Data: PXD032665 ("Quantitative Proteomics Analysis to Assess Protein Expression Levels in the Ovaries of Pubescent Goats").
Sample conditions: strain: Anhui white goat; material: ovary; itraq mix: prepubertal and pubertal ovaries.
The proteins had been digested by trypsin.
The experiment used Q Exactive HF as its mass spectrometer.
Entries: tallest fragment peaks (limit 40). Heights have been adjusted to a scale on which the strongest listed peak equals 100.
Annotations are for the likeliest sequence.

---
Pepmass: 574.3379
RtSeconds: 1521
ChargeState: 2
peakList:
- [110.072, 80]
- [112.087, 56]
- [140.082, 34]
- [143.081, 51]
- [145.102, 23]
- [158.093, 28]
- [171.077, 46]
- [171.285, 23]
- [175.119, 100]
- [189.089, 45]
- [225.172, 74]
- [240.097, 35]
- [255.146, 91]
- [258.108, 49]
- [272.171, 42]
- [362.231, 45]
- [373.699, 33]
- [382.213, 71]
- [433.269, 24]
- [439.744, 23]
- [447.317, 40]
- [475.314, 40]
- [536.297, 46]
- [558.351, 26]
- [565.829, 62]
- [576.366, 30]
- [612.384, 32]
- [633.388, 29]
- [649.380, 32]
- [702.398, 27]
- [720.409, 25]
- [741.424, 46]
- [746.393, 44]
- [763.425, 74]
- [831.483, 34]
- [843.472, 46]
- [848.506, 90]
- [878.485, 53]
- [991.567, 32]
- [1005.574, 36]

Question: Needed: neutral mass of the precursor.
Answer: 1146.661 Da, calculated as (m/z − 1.00728) × 2.

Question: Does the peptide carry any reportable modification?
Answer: No.

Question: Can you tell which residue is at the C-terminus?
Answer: Arginine, R.

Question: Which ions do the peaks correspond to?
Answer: 175.119 -> y1 +R; 272.171 -> y2 +P; 612.384 -> y5 +LNL; 741.424 -> y6 +E; 878.485 -> y7 +H; 439.744 -> y7^2+; 991.567 -> y8 +I; 536.297 -> b4; 649.380 -> b5 +L; 763.425 -> b6 +N; 382.213 -> b6^2+; 158.093 -> y1-NH3; 255.146 -> y2-NH3; 746.393 -> b6-NH3; 373.699 -> b6-NH3^2+; 565.829 -> precursor-NH3^2+; 110.072 -> immonium H; 112.087 -> immonium R-NH3

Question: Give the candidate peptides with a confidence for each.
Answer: RIHELNLPR
Reliability: firm, 99%
Competing matches: none